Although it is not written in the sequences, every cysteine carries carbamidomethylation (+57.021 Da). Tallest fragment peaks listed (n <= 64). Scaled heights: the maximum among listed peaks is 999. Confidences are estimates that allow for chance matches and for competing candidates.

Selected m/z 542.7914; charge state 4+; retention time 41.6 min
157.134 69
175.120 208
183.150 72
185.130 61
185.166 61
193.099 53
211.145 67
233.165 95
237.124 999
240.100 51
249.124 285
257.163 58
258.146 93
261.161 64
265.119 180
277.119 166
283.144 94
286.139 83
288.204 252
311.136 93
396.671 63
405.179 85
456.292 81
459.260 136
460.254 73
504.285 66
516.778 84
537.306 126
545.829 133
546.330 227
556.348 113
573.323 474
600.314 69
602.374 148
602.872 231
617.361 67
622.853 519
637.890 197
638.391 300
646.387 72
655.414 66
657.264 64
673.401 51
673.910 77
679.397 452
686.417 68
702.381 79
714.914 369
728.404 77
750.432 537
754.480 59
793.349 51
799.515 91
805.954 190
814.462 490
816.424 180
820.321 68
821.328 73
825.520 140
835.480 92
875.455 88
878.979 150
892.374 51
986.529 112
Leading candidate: TYFEQAALVLDRDKTEIR
Confidence: 99%
Modifications: none
Molecular formula: C96H154N26O31
Calculated monoisotopic mass: 2167.1273 Da
Precursor mass error: +4.2 ppm
Intensity explained: 58%
Bonds covered: 13 of 17
Neutral mass: 2167.136 Da
What each peak is:
175.120 y_1
288.204 y_2
646.387 y_5
459.260 y_7^2
516.778 y_8^2
573.323 y_9^2
622.853 y_10^2
679.397 y_11^2
714.914 y_12^2
750.432 y_13^2
814.462 y_14^2
878.979 y_15^2
265.119 b_2
805.954 y_14-NH3^2
793.349 b_7-H2O
237.124 a_2
157.134 internal AL-CO
185.130 internal AL
249.124 internal FE-CO
277.119 internal FE
405.179 internal FEQ
Probably co-isolated: VGLNELLRGD (2+, m/z 543.30): y_4 460.254, y_6 702.381, y_7 816.424, y_9 986.529

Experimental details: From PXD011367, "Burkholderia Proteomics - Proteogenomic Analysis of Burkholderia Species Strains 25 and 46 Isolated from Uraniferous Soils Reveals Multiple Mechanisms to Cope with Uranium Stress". The sample is from Burkholderia sp. H5.7(2011). Sample conditions: strain: SRS-46; genome: SAMN08567954; material: cells; treatment: untreated (no uranium); dose: 0 µM uranium; time: 1 day; medium: 4 M medium with 0.04% yeast extract. Protein cleavage by trypsin. Acquisition instrument: Q Exactive.